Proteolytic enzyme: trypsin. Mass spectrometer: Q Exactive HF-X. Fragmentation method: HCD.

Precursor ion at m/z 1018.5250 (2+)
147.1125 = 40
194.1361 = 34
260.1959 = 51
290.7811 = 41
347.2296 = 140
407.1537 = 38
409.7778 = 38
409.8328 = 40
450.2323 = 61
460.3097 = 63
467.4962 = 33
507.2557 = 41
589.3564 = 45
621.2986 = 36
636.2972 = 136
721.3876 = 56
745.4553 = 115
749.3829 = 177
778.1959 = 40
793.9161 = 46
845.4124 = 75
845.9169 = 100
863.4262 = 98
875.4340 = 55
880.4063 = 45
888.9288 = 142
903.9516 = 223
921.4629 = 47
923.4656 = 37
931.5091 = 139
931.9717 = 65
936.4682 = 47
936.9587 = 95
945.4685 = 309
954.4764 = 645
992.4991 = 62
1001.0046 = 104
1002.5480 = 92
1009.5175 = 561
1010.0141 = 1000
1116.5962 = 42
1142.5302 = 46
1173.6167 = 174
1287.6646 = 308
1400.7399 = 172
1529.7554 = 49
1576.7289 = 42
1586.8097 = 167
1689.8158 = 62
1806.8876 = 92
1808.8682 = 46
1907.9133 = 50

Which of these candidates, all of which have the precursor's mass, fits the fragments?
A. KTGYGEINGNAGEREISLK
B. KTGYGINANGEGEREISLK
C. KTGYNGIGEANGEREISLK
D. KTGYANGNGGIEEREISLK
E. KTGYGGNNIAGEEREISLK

Answer: A
How many b and y ions match? 28 for A, 21 for B, 22 for C, 19 for D and 20 for E.

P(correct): 0.99
Annotation:
ion	m/z
prec-NH3(2+)	1010.0141
y18(2+)	954.4764
prec-H2O(2+)	1009.5175
b18(2+)	945.4685
y12	1287.6646
y17(2+)	903.9516
b7	749.3829
y11	1173.6167
y13	1400.7399
y15	1586.8097
b17(2+)	888.9288
y3	347.2296
y8	931.5091
b6	636.2972
y6	745.4553
b16(2+) iso1	845.9169
b8	863.4262
b18-NH3(2+)	936.9587
y17	1806.8876
y9	1002.5480
b16(2+)	845.4124
y4	460.3097
b16	1689.8158
b4	450.2323
a7	721.3876
y16(2+)	875.4340
y2	260.1959
b18-H2O(2+)	936.4682
y15(2+)	793.9161
y5	589.3564
b17-NH3(2+)	880.4063
y10	1116.5962
b15	1576.7289
b5	507.2557
y1	147.1125
internal-GYGE	407.1537